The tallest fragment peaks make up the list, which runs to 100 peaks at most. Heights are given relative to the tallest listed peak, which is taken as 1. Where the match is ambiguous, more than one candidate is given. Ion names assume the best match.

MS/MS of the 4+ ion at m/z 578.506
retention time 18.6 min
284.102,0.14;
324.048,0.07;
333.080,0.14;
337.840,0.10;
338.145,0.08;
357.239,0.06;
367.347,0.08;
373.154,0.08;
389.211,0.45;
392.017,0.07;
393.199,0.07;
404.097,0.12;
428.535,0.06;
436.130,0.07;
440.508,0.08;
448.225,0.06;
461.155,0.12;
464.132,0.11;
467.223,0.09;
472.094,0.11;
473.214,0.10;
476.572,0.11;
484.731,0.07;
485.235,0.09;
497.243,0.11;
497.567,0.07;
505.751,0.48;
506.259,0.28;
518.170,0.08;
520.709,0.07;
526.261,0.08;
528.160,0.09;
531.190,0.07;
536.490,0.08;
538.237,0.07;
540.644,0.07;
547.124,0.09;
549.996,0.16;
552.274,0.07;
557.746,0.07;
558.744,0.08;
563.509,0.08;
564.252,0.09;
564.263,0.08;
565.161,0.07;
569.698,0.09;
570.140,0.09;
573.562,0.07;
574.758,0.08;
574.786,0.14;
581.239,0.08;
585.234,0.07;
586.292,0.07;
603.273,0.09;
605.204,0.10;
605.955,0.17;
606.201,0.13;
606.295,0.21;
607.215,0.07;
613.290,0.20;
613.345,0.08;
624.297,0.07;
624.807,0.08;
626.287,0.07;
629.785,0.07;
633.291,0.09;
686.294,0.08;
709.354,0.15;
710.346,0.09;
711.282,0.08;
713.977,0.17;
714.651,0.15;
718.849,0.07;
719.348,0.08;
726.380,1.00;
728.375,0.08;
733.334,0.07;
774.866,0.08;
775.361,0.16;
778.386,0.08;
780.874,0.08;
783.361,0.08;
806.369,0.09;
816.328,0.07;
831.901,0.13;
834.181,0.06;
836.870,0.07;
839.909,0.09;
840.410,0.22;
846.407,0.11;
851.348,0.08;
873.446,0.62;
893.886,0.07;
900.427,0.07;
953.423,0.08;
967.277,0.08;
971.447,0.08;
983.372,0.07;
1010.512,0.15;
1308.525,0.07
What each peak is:
- y3, 389.21
- y4, 526.26
- y5, 613.29
- y6, 726.38
- y7, 873.45
- y8, 1010.51
- y8^2+, 505.75
- y10^2+, 624.81
- y12^2+, 718.85
- y13^2+, 783.36
- y14^2+, 839.91
- y15^3+, 605.96
- b3, 333.08
- y6-NH3, 709.35
- y8-NH3^2+, 497.24
- y12-NH3^2+, 710.35
- y13-NH3^2+, 774.87
- int C(cam)YH, 461.16
- y15^3+ 13C, 606.30
- y12^2+ 13C, 719.35
Interpretation: DGC(cam)YHLETSTHHFLSHVDR
Probability: 0.99
Mods: carbamidomethylation on C3
Molecular formula: C99H143N31O32S
Monoisotopic mass: 2310.0236 Da
Intensity explained: 38%
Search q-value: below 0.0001
Residues whose order the peaks leave open: D1-C3, T8-S9, T10-H11, V17-R19

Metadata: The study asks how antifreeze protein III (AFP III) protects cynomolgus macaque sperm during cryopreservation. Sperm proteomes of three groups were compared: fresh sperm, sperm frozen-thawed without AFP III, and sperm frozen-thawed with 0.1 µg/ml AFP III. Recorded for this sample: organism: Macaca fascicularis; material: sperm. The proteins had been digested by trypsin. MS used: timsTOF Pro.